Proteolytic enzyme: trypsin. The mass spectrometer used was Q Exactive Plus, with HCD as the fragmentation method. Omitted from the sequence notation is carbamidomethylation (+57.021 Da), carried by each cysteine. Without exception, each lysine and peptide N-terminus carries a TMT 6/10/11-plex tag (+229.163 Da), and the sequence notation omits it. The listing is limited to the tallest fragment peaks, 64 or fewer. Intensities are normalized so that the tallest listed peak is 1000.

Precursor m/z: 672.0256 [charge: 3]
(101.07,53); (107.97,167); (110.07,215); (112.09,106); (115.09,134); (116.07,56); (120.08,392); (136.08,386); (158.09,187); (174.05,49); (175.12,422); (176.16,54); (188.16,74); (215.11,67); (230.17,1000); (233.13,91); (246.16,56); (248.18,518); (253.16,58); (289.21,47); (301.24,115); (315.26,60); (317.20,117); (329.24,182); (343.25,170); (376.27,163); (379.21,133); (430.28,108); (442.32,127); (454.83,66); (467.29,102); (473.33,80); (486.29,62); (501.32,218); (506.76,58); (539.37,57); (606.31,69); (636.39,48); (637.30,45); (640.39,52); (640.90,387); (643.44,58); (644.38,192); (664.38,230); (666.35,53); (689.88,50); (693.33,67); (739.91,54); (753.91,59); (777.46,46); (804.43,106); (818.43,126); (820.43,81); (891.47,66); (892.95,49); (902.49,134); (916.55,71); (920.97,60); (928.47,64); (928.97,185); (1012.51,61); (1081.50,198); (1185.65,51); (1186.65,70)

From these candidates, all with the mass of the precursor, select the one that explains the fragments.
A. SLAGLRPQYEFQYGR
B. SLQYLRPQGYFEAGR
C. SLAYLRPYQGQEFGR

C
Matches among the b and y ions: 4 for A, 3 for B and 13 for C.

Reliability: 99%
Ions assigned: y1 (175.12), y3 (379.21), y6 (693.33), y9 (1081.50), b1 (317.20), b2 (430.28), b3 (501.32), b4 (664.38), b5 (777.46), b6 2+ (467.29), b10 2+ (689.88), b11 2+ (753.91), b12 2+ (818.43), y1-NH3 (158.09), y2-NH3 (215.11), b6-NH3 (916.55), a1 (289.21), a3 (473.33), a4 (636.39), precursor-NH3 3+ (666.35), immonium Q (101.07), immonium R-NH3 (112.09), immonium F (120.08), immonium Y (136.08), tag ion (230.17)